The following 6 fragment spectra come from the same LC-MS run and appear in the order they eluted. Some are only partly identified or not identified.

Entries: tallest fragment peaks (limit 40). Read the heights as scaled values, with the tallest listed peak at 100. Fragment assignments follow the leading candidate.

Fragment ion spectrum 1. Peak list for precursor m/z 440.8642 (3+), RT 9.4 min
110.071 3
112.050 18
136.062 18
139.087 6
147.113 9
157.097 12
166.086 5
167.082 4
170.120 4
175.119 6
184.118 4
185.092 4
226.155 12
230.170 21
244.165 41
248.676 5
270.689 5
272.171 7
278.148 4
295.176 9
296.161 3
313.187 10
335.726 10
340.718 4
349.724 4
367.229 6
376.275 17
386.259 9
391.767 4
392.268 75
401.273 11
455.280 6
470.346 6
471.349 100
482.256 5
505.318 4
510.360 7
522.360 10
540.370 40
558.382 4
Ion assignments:
  175.119 y1
  272.171 y2
  367.229 b1
  184.118 b1++
  482.256 b2
  110.071 H immonium
  230.170 intact tag
Likeliest peptide: (tmt)-HDS(ph)DTSPPR
ID confidence: 30%
Also possible: (tmt)-HDT(ph)PDSSPR [10%]; (tmt)-HDTPDSS(ph)PR [10%]; (tmt)-HDTPDS(ph)SPR [10%]

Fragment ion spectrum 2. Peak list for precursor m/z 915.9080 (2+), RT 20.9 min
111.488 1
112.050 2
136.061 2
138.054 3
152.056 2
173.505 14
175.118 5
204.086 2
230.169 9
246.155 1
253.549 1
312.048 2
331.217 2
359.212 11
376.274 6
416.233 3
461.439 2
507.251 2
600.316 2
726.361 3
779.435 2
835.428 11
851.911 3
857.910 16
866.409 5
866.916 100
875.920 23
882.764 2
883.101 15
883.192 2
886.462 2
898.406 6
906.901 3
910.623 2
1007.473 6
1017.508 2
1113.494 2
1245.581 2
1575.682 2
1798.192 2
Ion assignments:
  175.118 y1
  507.251 y5
  835.428 y8
  1007.473 y10
  359.212 b1
  416.233 b2
  600.316 b4
  726.361 b6-H3PO4
  898.406 b8-H3PO4
  1113.494 b10-H3PO4
  331.217 a1
  866.916 p-H3PO4++
  906.901 p-H2O++
  230.169 intact tag
Likeliest peptide: (tmt)-EGPSGS(ph)GDSQLSASSR
ID confidence: 95%
Elemental formula: C66[13C]4H117N21[15N]O33P
Calculated mass: 1829.7996 Da
Organism: Homo sapiens

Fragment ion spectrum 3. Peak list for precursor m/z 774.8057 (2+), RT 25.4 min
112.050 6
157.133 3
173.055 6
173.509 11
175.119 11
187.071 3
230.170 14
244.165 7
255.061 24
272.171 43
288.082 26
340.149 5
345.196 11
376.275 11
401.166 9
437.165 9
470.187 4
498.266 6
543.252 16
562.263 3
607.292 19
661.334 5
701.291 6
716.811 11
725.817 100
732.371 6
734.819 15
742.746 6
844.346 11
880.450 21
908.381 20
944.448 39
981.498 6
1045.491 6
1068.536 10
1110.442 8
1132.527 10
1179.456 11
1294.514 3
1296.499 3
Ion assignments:
  175.119 y1
  272.171 y2
  345.196 b1
  607.292 b3
  908.381 b6
  1110.442 b8
  543.252 y5-H3PO4
  844.346 y8-H3PO4
  1179.456 b9-H3PO4
  725.817 p-H3PO4++
  173.055 int DG
  187.071 int GE
  230.170 intact tag
Likeliest peptide: (tmt)-DFDGEDSDS(ph)PR
ID confidence: 99%
Elemental formula: C57[13C]4H91N15[15N]O29P
Calculated mass: 1547.5980 Da
Organism: Homo sapiens

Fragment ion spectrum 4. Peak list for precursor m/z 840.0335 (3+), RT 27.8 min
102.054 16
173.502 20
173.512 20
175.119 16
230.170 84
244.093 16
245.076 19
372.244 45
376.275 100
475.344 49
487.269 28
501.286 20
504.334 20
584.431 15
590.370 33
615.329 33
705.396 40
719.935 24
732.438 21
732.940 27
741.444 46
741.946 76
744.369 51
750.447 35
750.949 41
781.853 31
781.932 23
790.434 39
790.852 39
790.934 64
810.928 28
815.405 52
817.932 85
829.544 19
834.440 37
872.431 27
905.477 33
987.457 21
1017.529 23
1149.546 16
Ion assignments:
  376.275 y1
  475.344 y2
  590.370 y3
  705.396 y4
  834.440 y5
  905.477 y6
  1149.546 y8
  501.286 b3
  615.329 b4
  744.369 b5
  815.405 b6
  872.431 b7
  987.457 b8
  244.093 int AGD
  102.054 E immonium
  230.170 intact tag
Likeliest peptide: (tmt)-EAANEAGDS(ph)SQDEAEDDVK(tmt)
ID confidence: 55%
Also possible: (tmt)-EAANEAGDSS(ph)QDEAEDDVK(tmt) [40%]
Same sequence; the site is what is uncertain.
Organism: Homo sapiens

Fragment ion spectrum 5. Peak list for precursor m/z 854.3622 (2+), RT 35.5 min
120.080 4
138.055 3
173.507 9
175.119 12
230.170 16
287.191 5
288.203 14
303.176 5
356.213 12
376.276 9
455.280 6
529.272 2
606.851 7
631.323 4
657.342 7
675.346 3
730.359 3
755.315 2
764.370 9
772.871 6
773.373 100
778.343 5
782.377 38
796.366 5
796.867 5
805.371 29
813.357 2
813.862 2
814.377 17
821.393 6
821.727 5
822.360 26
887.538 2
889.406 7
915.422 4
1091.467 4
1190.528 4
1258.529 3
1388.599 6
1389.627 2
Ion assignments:
  175.119 y1
  288.203 y2
  287.191 b1
  755.315 b5
  631.323 y5-CH4SO
  889.406 y7-CH4SO
  1091.467 y9-CH4SO
  1190.528 y10-CH4SO
  356.213 b2-H3PO4
  455.280 b3-H3PO4
  657.342 b5-H3PO4
  915.422 b7-H3PO4
  805.371 p-H3PO4++
  822.360 p-CH4SO++
  230.170 intact tag
Likeliest peptide: (tmt)-GS(ph)VSDEEM(ox)MELR
ID confidence: 60%
Also possible: (tmt)-GS(ph)VSDEEMM(ox)ELR [40%]
Same sequence; the site is what is uncertain.
Organism: Homo sapiens

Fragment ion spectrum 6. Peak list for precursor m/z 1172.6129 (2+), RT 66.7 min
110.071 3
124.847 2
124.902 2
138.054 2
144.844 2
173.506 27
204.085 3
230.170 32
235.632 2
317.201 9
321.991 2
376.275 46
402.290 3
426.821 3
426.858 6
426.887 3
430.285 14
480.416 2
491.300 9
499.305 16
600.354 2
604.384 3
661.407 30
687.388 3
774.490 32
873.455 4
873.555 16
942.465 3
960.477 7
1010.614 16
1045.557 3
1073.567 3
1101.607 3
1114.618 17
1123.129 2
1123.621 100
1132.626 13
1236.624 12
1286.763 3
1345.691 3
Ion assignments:
  376.275 y1
  491.300 y2
  604.384 y3
  661.407 y4
  774.490 y5
  873.555 y6
  1010.614 y7
  1286.763 y9
  317.201 b1
  430.285 b2
  499.305 b3-H3PO4
  600.354 b4-H3PO4
  687.388 b5-H3PO4
  873.455 b7-H3PO4
  960.477 b8-H3PO4
  1073.567 b9-H3PO4
  1236.624 b10-H3PO4
  402.290 a2
  1123.621 p-H3PO4++
  110.071 H immonium
  230.170 intact tag
Likeliest peptide: (tmt)-SLS(ph)TSGESLYHVLGLDK(tmt)
ID confidence: 70%
Also possible: (tmt)-SLSTSGES(ph)LYHVLGLDK(tmt) [15%]; (tmt)-SLSTS(ph)GESLYHVLGLDK(tmt) [5%]
Same sequence; the site is what is uncertain.
Organism: Homo sapiens

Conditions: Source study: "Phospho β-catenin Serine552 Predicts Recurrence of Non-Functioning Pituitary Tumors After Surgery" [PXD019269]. Origin (species): Homo sapiens. SDS lysis of frozen tumour tissue, pooling per subgroup, trypsin digestion, TMT 4-plex labelling, basic pH RP fractionation into 12 fractions, TiO2 phosphopeptide enrichment; nanoLC-MS/MS on Orbitrap Fusion/Velos, HCD, data-dependent. Digest: trypsin. How were the ions fragmented? By HCD.